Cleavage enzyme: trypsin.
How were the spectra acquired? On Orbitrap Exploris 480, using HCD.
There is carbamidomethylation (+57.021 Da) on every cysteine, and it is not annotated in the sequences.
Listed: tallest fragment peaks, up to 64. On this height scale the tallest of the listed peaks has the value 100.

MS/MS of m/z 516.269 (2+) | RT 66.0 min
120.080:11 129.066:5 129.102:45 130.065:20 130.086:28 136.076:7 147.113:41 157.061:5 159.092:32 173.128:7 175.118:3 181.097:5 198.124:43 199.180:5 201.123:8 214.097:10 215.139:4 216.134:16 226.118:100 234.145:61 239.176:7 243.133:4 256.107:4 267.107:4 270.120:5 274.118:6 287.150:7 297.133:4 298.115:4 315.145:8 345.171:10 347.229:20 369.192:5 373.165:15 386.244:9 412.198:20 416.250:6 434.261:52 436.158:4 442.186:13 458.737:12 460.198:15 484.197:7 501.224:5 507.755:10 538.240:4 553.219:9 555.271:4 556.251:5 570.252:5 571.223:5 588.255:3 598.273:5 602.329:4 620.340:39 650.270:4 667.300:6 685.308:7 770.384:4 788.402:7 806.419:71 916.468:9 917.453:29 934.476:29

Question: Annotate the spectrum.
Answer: 147.11 (y1 +K); 234.15 (y2 +S); 347.23 (y3 +L); 434.26 (y4 +S); 620.34 (y5 +W); 806.42 (y6 +W); 934.48 (y7 +Q); 226.12 (b2 +PQ); 412.20 (b3 +W); 598.27 (b4 +W); 685.31 (b5 +S); 129.10 (y1-H2O); 130.09 (y1-NH3); 216.13 (y2-H2O); 416.25 (y4-H2O); 602.33 (y5-H2O); 788.40 (y6-H2O); 916.47 (y7-H2O); 917.45 (y7-NH3); 458.74 (y7-H2O²⁺); 667.30 (b5-H2O); 198.12 (a2); 507.76 (precursor-NH3²⁺); 173.13 (internal-SL-CO); 201.12 (internal-SL); 256.11 (internal-WS-H2O); 274.12 (internal-WS); 287.15 (internal-QW-CO); 315.15 (internal-QW); 345.17 (internal-WW-CO); 373.17 (internal-WW); 442.19 (internal-WWS-H2O); 460.20 (internal-WWS); 501.22 (internal-QWW); 588.26 (internal-QWWS); 159.09 (imm(W))

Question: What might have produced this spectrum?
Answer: PQWWSLSK
Probability: 99%
Close rivals: none

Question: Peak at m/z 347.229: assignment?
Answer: The peak at m/z 347.229 is y3: the last 3 residues (LSK), charge 1+.

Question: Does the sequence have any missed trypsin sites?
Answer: It has none.

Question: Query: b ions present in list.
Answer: b2, b3, b4 and b5.

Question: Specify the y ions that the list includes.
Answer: y1, y2, y3, y4, y5, y6 and y7.